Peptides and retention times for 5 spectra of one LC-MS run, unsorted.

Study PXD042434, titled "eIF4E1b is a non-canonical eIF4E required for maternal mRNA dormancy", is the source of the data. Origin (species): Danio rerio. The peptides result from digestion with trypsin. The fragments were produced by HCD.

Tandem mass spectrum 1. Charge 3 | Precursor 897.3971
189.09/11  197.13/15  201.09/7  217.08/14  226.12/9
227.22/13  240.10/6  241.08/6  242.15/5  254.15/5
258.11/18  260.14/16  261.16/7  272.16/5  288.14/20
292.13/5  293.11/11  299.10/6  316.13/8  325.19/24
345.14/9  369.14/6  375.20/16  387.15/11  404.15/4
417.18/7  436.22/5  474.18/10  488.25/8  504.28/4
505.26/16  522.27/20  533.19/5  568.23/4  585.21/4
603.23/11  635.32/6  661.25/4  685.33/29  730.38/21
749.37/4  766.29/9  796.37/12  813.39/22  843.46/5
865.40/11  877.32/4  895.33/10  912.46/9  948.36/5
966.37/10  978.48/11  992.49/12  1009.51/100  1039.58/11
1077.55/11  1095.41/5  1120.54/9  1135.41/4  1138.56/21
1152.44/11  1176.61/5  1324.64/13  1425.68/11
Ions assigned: {"y2": 261.16, "y3": 375.20, "y4": 522.27, "y5": 685.33, "y6": 813.39, "y7": 912.46, "y8": 1009.51, "y8 2+": 505.26, "y9": 1138.56, "y10": 1324.64, "y11": 1425.68, "b2": 217.08, "b3": 345.14, "b4": 474.18, "b5": 603.23, "b6": 766.29, "b7": 895.33, "b8": 966.37, "b9": 1095.41, "b10": 1152.44, "y6-NH3": 796.37, "y8-NH3": 992.49, "y9-H2O": 1120.54, "b5-H2O": 585.21, "b7-H2O": 877.32, "b8-H2O": 948.36, "b10-NH3": 1135.41, "a2": 189.09, "int PV": 197.13, "int EA": 201.09, "int EQ-H2O": 240.10, "int GIT-H2O": 254.15, "int EQ": 258.11, "int TW-CO": 260.14, "int GIT": 272.16, "int TW": 288.14, "int QY": 292.13, "int EY": 293.11, "int WE": 316.13, "int PVQ": 325.19, "int EQE-H2O": 369.14, "int EQE": 387.15, "int TWE": 417.18, "int PVQY": 488.25, "int PVQYF": 635.32, "int PVQYFN": 749.37}
Top candidate: SEQEEYEAEGITWEPVQYFNNK 0.90
Recorded at 103.1 min

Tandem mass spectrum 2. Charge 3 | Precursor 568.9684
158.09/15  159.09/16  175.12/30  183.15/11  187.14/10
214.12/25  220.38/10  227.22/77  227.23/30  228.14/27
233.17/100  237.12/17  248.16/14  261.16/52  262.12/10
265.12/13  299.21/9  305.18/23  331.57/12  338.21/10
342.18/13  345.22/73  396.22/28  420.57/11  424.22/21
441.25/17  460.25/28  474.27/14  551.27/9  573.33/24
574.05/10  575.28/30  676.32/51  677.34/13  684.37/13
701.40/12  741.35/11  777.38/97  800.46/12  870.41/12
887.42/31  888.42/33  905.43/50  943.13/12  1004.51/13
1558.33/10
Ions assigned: {"y1": 175.12, "y3": 345.22, "y4": 460.25, "y5": 575.28, "y6": 676.32, "y7": 777.38, "y8": 905.43, "y9": 1004.51, "b2": 261.16, "b5": 474.27, "b7": 701.40, "b8": 800.46, "y1-NH3": 158.09, "y8-H2O": 887.42, "y8-NH3": 888.42, "y10-NH3 2+": 551.27, "b7-NH3": 684.37, "a2": 233.17, "int NV": 214.12, "int LN": 228.14, "int NVQ": 342.18}
Top candidate: LFVGGLNVQTTDDGLR 0.99
Recorded at 87.7 min

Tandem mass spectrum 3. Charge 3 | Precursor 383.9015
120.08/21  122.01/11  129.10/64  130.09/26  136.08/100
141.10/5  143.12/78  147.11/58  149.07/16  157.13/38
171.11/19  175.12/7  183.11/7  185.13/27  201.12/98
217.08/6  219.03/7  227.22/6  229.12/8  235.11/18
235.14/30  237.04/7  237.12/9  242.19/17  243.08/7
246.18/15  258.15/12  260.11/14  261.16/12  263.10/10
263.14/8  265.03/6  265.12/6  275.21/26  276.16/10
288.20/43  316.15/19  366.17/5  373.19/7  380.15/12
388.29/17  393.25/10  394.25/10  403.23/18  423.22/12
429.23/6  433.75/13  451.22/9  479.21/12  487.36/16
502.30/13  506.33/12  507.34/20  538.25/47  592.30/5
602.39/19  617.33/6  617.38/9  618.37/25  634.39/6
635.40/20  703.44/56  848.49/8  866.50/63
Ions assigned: {"y1": 147.11, "y2": 275.21, "y3": 388.29, "y4": 487.36, "y5": 602.39, "y6": 703.44, "y7": 866.50, "y7 2+": 433.75, "b2": 185.13, "b9 2+": 502.30, "y1-H2O": 129.10, "y1-NH3": 130.09, "y7-H2O": 848.49, "a2": 157.13, "int TDV": 316.15, "int YTD": 380.15, "int TDVL": 429.23, "int VYTD": 479.21, "imm Y": 136.08}
Top candidate: IAVYTDVLKK 0.99
Recorded at 49.3 min

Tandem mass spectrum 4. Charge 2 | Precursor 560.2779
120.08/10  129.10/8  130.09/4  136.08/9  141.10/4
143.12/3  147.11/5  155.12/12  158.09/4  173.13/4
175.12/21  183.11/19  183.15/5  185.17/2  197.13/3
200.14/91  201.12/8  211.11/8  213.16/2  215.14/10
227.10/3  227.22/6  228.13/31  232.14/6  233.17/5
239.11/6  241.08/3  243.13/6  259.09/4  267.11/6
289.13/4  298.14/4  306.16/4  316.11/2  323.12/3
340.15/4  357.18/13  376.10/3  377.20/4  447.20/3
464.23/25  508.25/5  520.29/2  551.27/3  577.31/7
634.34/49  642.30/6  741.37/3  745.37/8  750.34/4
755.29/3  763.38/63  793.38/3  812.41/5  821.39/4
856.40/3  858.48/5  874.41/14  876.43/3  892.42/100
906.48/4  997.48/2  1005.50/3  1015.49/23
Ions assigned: {"y1": 175.12, "y2": 306.16, "y3": 377.20, "y4": 464.23, "y5": 577.31, "y6": 634.34, "y7": 763.38, "y8": 892.42, "y9": 1005.50, "b2": 228.13, "b3": 357.18, "y1-NH3": 158.09, "y2-NH3": 289.13, "y4-NH3": 447.20, "y7-H2O": 745.37, "y8-H2O": 874.41, "b2-NH3": 211.11, "b3-NH3": 340.15, "a2": 200.14, "prec-H2O 2+": 551.27, "int IS-CO": 173.13, "int IS-H2O": 183.11, "int IS": 201.12, "int LE-CO": 215.14, "int EE-H2O": 241.08, "int LE": 243.13, "int EE": 259.09, "int EEG": 316.11}
Top candidate: NLEEGISAMR 0.99
Recorded at 56.9 min

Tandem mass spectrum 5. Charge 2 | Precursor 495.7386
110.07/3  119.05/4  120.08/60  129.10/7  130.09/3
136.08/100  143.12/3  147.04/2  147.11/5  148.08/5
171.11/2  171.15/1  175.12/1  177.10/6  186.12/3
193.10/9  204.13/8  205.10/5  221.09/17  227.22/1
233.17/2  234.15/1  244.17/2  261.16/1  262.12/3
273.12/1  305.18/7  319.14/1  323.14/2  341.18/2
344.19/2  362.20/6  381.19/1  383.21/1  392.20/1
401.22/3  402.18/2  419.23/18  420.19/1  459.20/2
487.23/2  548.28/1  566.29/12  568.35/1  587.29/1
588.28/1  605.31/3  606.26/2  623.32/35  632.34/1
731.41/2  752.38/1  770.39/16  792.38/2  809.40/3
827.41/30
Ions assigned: {"y1": 147.11, "y2": 204.13, "y3": 305.18, "y4": 362.20, "y5": 419.23, "y6": 566.29, "y7": 623.32, "y8": 770.39, "y9": 827.41, "b2": 221.09, "y1-H2O": 129.10, "y1-NH3": 130.09, "y2-H2O": 186.12, "y4-H2O": 344.19, "y5-H2O": 401.22, "y6-H2O": 548.28, "y7-H2O": 605.31, "y8-H2O": 752.38, "y9-H2O": 809.40, "a2": 193.10, "prec-NH3 2+": 487.23, "int GF-CO": 177.10, "int GF": 205.10, "int GFG": 262.12, "int GGTG": 273.12, "int GFGG": 319.14, "imm F": 120.08, "imm Y": 136.08}
Top candidate: YGFGFGGTGK 0.99
Recorded at 61.6 min